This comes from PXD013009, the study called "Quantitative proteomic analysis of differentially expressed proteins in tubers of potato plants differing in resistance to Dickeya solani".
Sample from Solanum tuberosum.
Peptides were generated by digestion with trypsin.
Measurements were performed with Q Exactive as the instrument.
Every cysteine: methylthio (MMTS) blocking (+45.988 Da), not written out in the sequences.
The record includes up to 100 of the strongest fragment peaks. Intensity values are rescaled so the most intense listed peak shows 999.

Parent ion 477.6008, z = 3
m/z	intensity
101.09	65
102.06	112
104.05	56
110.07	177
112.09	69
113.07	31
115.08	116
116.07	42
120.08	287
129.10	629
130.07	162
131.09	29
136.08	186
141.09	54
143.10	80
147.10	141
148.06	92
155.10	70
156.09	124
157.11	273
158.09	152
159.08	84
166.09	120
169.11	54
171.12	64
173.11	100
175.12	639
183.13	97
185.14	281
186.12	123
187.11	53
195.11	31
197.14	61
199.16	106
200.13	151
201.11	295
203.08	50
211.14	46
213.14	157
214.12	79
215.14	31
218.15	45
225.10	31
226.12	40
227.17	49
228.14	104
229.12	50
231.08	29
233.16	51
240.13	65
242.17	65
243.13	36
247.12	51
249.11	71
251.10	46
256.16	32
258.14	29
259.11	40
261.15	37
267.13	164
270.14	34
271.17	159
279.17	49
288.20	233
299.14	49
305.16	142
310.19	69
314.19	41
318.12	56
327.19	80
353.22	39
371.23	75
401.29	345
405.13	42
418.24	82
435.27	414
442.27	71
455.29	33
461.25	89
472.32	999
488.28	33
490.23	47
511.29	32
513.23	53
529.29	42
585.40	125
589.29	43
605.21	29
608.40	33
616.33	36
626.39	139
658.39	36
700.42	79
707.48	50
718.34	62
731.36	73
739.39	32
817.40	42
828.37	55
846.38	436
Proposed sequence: KLEASSDDIALLR [near certain, 99%]
Chemical formula: C61H107N17O22
Theoretical neutral mass: 1429.7777 Da
Intensity explained: 35%
Backbone bonds with an ion: 10 of 12
Taxon: Solanum tuberosum
Observed mass: 1429.781 Da
Order not shown by the fragments: K1-E3
Explained peaks:
- y1-18, 157.11
- y1-17, 158.09
- y1, 175.12
- y2-17, 271.17
- y2, 288.20
- b3-18, 353.22
- b3, 371.23
- y3, 401.29
- internal SSDD, 405.13
- b4, 442.27
- y4-17, 455.29
- y4, 472.32
- b5-18, 511.29
- b5, 529.29
- y5, 585.40
- b6, 616.33
- y6, 700.42
- b7, 731.36
- b8-18, 828.37
- b8, 846.38